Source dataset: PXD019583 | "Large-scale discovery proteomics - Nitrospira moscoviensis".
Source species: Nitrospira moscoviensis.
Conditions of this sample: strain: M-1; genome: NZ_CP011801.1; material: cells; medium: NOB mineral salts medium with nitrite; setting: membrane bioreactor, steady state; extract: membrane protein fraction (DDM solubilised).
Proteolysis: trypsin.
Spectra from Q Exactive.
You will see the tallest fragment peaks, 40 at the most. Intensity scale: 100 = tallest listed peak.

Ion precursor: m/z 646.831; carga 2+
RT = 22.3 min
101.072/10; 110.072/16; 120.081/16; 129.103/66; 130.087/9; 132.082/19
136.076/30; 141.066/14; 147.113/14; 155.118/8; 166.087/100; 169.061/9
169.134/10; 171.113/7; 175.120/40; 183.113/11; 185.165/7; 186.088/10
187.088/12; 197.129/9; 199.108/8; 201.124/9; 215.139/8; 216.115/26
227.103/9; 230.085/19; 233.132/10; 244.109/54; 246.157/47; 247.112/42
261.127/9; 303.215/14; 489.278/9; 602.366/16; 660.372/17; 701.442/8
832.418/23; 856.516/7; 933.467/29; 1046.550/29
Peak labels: 246.16 -> y_2; 247.11 -> b_2; 175.12 -> y_1; 933.47 -> y_9; 1046.55 -> y_10; 832.42 -> y_8; 660.37 -> y_6; 183.11 -> b_2-CH4SO
Candidate peptides:
1) VM(+15.99)LTGDVLSDAR, 0.99
Explained intensity: 29%; Backbone bonds with an ion: 6 of 11; From protein: Protein translocase subunit SecD (secD, A0A0K2GGE0); Protein's organism: Nitrospira moscoviensis; Measured neutral mass: 1291.647 Da